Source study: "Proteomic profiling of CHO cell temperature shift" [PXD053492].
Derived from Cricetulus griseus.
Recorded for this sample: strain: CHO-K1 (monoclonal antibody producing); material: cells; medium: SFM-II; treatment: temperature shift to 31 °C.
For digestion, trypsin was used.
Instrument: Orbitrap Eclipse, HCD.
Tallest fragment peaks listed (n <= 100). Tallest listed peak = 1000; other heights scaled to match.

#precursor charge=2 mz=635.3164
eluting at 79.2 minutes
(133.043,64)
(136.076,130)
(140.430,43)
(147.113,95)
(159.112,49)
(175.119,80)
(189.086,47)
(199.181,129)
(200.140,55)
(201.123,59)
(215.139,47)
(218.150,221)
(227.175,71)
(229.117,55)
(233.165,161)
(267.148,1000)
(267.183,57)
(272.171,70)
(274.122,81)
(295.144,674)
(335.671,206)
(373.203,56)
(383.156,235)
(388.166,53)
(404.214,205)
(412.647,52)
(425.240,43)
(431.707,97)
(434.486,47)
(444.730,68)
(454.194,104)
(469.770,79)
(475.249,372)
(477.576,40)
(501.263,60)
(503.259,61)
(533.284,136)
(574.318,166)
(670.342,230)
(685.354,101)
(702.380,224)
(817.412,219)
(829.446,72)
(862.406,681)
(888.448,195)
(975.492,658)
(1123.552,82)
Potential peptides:
1. FFLC(cam)QVAGEAK, 0.99
Formula: C58H88N14O16S
Error: -3.2 ppm
Share of listed intensity explained: 62%
Backbone bonds with an ion: 8 of 10
Source protein: Neural cell adhesion molecule 1 (Ncam1, A0A9J7FY26)
Position in protein: 38-48
Taxon: Cricetulus griseus
Precursor neutral mass: 1268.618 Da
Explained peaks: y_1 = 147.11 | y_2 = 218.15 | y_4 = 404.21 | y_5 = 475.25 | y_6 = 574.32 | y_7 = 702.38 | y_8 = 862.41 | y_8++ = 431.71 | y_9 = 975.49 | b_2 = 295.14 | y_2-H2O = 200.14 | y_2-NH3 = 201.12 | y_7-NH3 = 685.35 | a_2 = 267.15 | int. LC(cam) = 274.12 | int. C(cam)QV = 388.17 | Imm-C(cam) = 133.04